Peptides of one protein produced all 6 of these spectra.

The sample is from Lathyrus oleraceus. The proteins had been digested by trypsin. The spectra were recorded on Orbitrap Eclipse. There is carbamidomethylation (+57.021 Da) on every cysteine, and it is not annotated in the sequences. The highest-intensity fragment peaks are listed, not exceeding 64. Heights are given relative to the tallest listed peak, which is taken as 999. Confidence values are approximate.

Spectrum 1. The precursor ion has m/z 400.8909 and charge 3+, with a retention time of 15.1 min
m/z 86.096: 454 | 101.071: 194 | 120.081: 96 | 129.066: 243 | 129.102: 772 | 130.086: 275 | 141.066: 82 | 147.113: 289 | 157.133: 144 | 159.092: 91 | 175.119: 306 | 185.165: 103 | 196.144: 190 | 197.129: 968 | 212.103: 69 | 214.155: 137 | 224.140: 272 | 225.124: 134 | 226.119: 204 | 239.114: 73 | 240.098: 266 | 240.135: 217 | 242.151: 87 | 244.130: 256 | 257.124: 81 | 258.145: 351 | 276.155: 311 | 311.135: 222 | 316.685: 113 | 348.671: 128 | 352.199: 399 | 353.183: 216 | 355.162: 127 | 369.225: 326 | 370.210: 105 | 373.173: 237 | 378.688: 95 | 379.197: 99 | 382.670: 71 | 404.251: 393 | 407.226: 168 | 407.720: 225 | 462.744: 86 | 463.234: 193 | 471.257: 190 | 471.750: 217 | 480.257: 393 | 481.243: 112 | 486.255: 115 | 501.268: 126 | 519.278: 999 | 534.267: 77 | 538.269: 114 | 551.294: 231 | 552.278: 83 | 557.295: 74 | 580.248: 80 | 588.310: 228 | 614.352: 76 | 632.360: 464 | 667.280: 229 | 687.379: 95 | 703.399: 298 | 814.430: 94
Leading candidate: QLQQAIDKEK
How sure: 0.99
Identified fragments: 147.11 = y1 | 276.16 = y2 | 404.25 = y3 | 519.28 = y4 | 632.36 = y5 | 316.69 = y5(2+) | 703.40 = y6 | 352.20 = y6(2+) | 480.26 = y8(2+) | 242.15 = b2 | 370.21 = b3 | 129.10 = y1-18 | 130.09 = y1-17 | 258.15 = y2-18 | 501.27 = y4-18 | 614.35 = y5-18 | 814.43 = y7-17 | 407.23 = y7-18(2+) | 407.72 = y7-17(2+) | 471.26 = y8-18(2+) | 471.75 = y8-17(2+) | 224.14 = b2-18 | 225.12 = b2-17 | 353.18 = b3-17 | 481.24 = b4-17 | 551.29 = b5-18 | 552.28 = b5-17 | 101.07 = a1 | 214.16 = a2 | 244.13 = int. DK | 257.12 = int. QQ | 355.16 = int. DKE-18 | 373.17 = int. DKE | 486.26 = int. IDKE | 86.10 = L/I immonium

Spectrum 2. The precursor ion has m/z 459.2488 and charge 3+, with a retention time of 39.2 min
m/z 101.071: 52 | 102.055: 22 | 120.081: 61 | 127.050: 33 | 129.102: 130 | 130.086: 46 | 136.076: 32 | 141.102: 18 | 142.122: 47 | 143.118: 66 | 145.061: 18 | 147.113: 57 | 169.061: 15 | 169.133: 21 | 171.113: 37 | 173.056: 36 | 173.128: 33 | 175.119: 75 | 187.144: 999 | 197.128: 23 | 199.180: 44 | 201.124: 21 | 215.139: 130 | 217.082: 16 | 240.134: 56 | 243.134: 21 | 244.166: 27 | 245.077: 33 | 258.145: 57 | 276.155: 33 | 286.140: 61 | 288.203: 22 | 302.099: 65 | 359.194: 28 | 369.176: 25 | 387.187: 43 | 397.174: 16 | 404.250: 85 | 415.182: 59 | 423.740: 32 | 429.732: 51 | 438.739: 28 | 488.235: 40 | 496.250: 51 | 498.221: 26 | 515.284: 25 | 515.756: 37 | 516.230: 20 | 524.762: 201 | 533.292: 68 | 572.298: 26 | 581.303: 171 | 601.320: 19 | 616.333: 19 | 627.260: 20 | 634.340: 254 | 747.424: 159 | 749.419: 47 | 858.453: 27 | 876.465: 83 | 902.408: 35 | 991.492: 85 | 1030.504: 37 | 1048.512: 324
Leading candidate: TIIGDELTEKEK
How sure: 0.99
Identified fragments: 147.11 = y1 | 276.16 = y2 | 404.25 = y3 | 533.29 = y4 | 634.34 = y5 | 747.42 = y6 | 876.47 = y7 | 438.74 = y7(2+) | 991.49 = y8 | 496.25 = y8(2+) | 1048.51 = y9 | 524.76 = y9(2+) | 581.30 = y10(2+) | 215.14 = b2 | 129.10 = y1-18 | 130.09 = y1-17 | 258.15 = y2-18 | 515.28 = y4-18 | 616.33 = y5-18 | 858.45 = y7-18 | 429.73 = y7-18(2+) | 1030.50 = y9-18 | 515.76 = y9-18(2+) | 572.30 = y10-18(2+) | 197.13 = b2-18 | 187.14 = a2 | 143.12 = int. IG-28 | 145.06 = int. GD-28 | 171.11 = int. IG | 173.06 = int. GD | 217.08 = int. DE-28 | 243.13 = int. EL | 245.08 = int. DE | 286.14 = int. IGD | 302.10 = int. GDE | 359.19 = int. TEK | 369.18 = int. EKE-18 | 387.19 = int. EKE | 415.18 = int. IGDE | 488.24 = int. TEKE | 102.06 = E immonium

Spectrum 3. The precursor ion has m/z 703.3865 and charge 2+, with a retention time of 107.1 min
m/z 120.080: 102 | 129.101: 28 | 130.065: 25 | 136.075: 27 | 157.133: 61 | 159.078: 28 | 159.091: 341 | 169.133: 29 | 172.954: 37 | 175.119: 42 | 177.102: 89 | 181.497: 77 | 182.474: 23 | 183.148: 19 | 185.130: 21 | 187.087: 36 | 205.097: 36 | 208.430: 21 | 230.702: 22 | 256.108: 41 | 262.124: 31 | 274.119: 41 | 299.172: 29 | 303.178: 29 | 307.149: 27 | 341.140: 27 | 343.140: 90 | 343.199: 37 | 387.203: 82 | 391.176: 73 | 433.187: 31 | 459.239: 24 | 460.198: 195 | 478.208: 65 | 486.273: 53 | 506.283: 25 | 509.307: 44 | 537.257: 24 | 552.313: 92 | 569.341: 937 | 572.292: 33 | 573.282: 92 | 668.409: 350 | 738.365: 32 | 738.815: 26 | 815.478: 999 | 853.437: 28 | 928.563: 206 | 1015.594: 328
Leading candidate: GFWSIFVPPVTR
How sure: 0.99
Identified fragments: 175.12 = y1 | 569.34 = y5 | 668.41 = y6 | 815.48 = y7 | 928.56 = y8 | 1015.59 = y9 | 205.10 = b2 | 391.18 = b3 | 478.21 = b4 | 738.37 = b6 | 552.31 = y5-17 | 187.09 = b2-18 | 460.20 = b4-18 | 573.28 = b5-18 | 177.10 = a2 | 256.11 = int. WS-18 | 274.12 = int. WS | 387.20 = int. WSI | 120.08 = F immonium | 159.09 = W immonium

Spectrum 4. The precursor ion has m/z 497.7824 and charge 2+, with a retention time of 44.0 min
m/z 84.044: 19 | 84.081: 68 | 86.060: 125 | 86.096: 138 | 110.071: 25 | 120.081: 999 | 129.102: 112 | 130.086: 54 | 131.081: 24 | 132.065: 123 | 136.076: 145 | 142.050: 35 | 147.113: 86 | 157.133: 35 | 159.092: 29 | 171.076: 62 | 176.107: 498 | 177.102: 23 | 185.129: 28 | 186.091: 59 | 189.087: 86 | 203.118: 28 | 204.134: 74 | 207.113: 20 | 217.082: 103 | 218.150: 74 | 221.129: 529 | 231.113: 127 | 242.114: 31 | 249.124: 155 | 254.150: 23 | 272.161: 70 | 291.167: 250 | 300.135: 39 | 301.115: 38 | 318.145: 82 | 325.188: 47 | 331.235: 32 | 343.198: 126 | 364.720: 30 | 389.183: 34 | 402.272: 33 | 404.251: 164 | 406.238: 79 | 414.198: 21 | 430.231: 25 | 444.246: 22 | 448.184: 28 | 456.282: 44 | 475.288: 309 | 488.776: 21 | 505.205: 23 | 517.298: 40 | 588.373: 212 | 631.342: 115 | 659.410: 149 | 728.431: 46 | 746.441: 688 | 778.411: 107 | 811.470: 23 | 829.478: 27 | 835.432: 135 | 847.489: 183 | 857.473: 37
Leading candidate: FTSAIALSGK
How sure: 0.99
Identified fragments: 147.11 = y1 | 204.13 = y2 | 291.17 = y3 | 404.25 = y4 | 475.29 = y5 | 588.37 = y6 | 659.41 = y7 | 746.44 = y8 | 847.49 = y9 | 249.12 = b2 | 129.10 = y1-18 | 130.09 = y1-17 | 728.43 = y8-18 | 364.72 = y8-18(2+) | 829.48 = y9-18 | 231.11 = b2-18 | 318.15 = b3-18 | 389.18 = b4-18 | 221.13 = a2 | 488.78 = prec-18(2+) | 157.13 = int. AI-28 | 171.08 = int. TS-18 | 185.13 = int. AI | 189.09 = int. TS | 254.15 = int. SAI-18 | 272.16 = int. SAI | 343.20 = int. SAIA | 84.08 = K-17 immonium | 86.10 = L/I immonium | 120.08 = F immonium

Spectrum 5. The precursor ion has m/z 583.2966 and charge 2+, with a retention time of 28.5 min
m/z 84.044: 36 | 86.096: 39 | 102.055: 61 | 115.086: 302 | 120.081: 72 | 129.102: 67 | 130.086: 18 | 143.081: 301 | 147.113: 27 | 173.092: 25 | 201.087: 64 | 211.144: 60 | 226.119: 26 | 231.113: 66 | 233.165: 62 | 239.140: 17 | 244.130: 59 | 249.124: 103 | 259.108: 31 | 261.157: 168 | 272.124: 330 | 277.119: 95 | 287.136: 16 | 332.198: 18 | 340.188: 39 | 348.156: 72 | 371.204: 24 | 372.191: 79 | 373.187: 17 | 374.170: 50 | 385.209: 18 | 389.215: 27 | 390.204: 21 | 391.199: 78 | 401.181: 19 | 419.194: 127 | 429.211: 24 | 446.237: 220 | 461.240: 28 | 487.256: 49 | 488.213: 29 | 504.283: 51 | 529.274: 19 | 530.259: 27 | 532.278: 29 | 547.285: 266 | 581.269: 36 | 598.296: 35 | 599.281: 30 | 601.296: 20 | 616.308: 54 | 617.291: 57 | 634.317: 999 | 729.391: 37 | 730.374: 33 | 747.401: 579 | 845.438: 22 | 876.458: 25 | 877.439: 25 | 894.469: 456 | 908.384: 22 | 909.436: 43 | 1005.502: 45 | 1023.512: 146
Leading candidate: AAEFLSTGQNK
How sure: 0.99
Identified fragments: 147.11 = y1 | 261.16 = y2 | 389.22 = y3 | 446.24 = y4 | 547.29 = y5 | 634.32 = y6 | 747.40 = y7 | 894.47 = y8 | 1023.51 = y9 | 143.08 = b2 | 272.12 = b3 | 419.19 = b4 | 532.28 = b5 | 129.10 = y1-18 | 130.09 = y1-17 | 371.20 = y3-18 | 372.19 = y3-17 | 429.21 = y4-17 | 529.27 = y5-18 | 530.26 = y5-17 | 616.31 = y6-18 | 617.29 = y6-17 | 729.39 = y7-18 | 730.37 = y7-17 | 876.46 = y8-18 | 877.44 = y8-17 | 1005.50 = y9-18 | 401.18 = b4-18 | 601.30 = b6-18 | 115.09 = a2 | 244.13 = a3 | 391.20 = a4 | 504.28 = a5 | 173.09 = int. AE-28 | 201.09 = int. AE | 249.12 = int. EF-28 | 259.11 = int. EF-18 | 277.12 = int. EF | 287.14 = int. TGQ | 348.16 = int. AEF | 374.17 = int. STGQ | 390.20 = int. EFL | 461.24 = int. AEFL | 84.04 = E-18 immonium | 86.10 = L/I immonium | 102.06 = E immonium | 120.08 = F immonium

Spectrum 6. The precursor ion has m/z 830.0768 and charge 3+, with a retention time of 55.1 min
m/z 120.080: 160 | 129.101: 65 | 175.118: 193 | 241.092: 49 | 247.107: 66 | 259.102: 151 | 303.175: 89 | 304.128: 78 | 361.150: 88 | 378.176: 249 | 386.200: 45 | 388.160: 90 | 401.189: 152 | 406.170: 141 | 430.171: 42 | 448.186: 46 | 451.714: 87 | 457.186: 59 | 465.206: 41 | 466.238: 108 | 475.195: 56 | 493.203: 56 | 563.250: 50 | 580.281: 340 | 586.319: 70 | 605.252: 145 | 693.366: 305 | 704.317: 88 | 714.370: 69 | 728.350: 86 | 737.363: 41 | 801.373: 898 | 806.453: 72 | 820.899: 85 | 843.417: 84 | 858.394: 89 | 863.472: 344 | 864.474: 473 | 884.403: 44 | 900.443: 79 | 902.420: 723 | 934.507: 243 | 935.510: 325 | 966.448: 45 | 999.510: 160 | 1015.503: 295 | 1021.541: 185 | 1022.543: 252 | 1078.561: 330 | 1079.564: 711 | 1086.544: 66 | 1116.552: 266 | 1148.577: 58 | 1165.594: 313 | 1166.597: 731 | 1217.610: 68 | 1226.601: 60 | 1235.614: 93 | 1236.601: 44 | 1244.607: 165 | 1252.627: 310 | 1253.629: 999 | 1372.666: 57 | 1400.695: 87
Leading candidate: AKADSLQEGVSSAQTITPVGEEDR
How sure: 0.99
Identified fragments: 175.12 = y1 | 605.25 = y5 | 704.32 = y6 | 801.37 = y7 | 401.19 = y7(2+) | 902.42 = y8 | 451.71 = y8(2+) | 1015.50 = y9 | 1116.55 = y10 | 386.20 = b4 | 586.32 = b6 | 714.37 = b7 | 843.42 = b8 | 900.44 = b9 | 999.51 = b10 | 1086.54 = b11 | 1244.61 = b13 | 1372.67 = b14 | 737.36 = b15(2+) | 884.40 = y8-18 | 1226.60 = b13-18 | 728.35 = b15-18(2+)

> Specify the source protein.
LETM1-like protein (KIW84_062264, A0A9D4W7Y5, Pisum sativum).

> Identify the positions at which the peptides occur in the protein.
FTSAIALSGK (254-263), QLQQAIDKEK (368-377), AAEFLSTGQNK (519-529), AKADSLQEGVSSAQTITPVGEEDR (629-652), GFWSIFVPPVTR (678-689), TIIGDELTEKEK (814-825).

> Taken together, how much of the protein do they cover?
79/905 residues (9%).